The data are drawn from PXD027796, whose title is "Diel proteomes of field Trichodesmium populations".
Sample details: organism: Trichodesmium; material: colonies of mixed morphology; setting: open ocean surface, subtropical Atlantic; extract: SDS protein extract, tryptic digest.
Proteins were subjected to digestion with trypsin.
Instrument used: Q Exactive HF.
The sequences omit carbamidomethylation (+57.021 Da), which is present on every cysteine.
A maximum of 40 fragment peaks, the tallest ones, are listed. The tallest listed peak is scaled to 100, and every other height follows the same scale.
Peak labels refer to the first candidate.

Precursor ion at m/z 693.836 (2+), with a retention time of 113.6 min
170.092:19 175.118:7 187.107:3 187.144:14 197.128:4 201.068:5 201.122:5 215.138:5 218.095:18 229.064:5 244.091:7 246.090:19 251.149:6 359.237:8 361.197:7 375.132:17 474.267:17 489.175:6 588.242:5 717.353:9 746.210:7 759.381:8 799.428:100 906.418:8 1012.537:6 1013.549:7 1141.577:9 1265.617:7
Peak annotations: y1 +R at 175.118, y3 +AI at 359.237, y4 +D at 474.267, y7 +PID at 799.428, y9 +NV at 1012.537, y10 +E at 1141.577, b2 +NM at 246.090, b3 +E at 375.132, b4 +N at 489.175, b5 +V at 588.242, b2-NH3 at 229.064, a2 at 218.095, int. VP at 197.128, int. EN at 244.091, y9 isotope at 1013.549
Peptide call: NMENVPIDDAIR
Probability correct: 99%
PTMs: none; Theoretical neutral mass: 1385.6609 Da; Backbone bonds with an ion: 7 of 11; Residues the ladder does not order: N1-M2, P6-D8, A10-I11